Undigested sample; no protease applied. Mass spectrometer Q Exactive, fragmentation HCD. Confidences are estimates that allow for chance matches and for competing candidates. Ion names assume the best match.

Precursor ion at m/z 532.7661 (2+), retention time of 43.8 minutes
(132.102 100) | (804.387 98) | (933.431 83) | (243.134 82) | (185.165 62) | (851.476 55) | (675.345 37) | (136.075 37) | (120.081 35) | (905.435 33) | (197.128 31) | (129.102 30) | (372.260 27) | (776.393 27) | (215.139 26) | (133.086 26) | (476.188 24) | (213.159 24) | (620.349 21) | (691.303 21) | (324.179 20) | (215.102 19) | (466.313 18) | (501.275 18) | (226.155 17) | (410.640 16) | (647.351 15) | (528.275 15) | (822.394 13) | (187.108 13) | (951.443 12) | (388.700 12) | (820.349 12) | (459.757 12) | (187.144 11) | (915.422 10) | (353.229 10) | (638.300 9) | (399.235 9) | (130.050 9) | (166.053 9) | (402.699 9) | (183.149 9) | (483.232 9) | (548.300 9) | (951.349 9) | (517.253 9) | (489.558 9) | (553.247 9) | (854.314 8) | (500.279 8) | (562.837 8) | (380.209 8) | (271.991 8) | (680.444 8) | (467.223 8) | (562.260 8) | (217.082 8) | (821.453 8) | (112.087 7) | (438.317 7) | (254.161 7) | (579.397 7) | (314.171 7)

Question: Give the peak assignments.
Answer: 132.10 (y1 +L), 822.39 (y6), 951.44 (y7 +E), 243.13 (b2 +IE), 399.24 (b3 +R), 528.28 (b4 +E), 675.35 (b5 +F), 804.39 (b6 +E), 402.70 (b6++), 933.43 (b7 +E), 467.22 (b7++), 915.42 (b7-H2O), 215.14 (a2), 500.28 (a4), 647.35 (a5), 776.39 (a6), 905.44 (a7), 562.26 (int. EREF), 112.09 (Imm-R-NH3), 120.08 (Imm-F)

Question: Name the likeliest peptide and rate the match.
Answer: IEREFEEL, probability 99%

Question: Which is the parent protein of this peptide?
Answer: Tyrosine-protein phosphatase non-receptor type 2 (PTPN2, P17706), residues 5 to 12.

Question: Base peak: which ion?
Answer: m/z 132.102 corresponds to y1, i.e. the last residue (L), charge 1+.